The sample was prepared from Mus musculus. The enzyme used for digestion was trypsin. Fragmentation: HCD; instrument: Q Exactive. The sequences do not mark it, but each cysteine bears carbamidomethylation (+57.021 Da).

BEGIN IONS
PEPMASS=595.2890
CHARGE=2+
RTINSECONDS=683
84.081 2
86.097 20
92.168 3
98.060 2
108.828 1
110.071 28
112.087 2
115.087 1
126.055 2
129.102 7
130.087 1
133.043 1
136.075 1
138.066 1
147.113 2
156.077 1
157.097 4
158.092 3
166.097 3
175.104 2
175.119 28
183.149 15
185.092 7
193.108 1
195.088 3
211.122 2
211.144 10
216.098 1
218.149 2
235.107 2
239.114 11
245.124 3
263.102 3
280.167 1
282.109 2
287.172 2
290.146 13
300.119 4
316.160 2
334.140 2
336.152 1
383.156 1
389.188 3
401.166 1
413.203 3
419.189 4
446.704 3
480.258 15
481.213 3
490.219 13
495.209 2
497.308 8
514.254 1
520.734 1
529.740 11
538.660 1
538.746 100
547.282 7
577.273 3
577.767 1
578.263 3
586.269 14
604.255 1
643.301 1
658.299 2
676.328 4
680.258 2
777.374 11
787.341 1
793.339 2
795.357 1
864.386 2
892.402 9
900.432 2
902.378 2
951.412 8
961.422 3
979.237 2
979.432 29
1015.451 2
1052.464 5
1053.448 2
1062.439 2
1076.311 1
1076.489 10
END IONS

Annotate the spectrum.
immonium K-NH3 84.081; immonium L/I 86.097; immonium R-NH3 112.087; internal-PS-CO 157.097; y1-NH3+ 158.092; y1+ 175.119; a2+ 183.149; internal-PS 185.092; b2+ 211.144; b3-H2O+ 280.167; internal-PSD-H2O 282.109; y2+ 290.146; internal-PSD 300.119; y6++ 389.188; internal-PSDT 401.166; b4+ 413.203; y3+ 419.189; y7++ 446.704; y8-H2O++ 481.213; y8++ 490.219; b5+ 514.254; y9-H2O++ 529.740; y9++ 538.746; y4+ 547.282; b6+ 643.301; y5+ 676.328; y6+ 777.374; y7+ 892.402; b8+ 900.432; y8-H2O+ 961.422; y8+ 979.432; b9+ 1015.451; y9+ 1076.489

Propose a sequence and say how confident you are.
* LPSDTEKEDR, probability 0.99

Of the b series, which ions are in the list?
b2, b4, b5, b6, b8 and b9.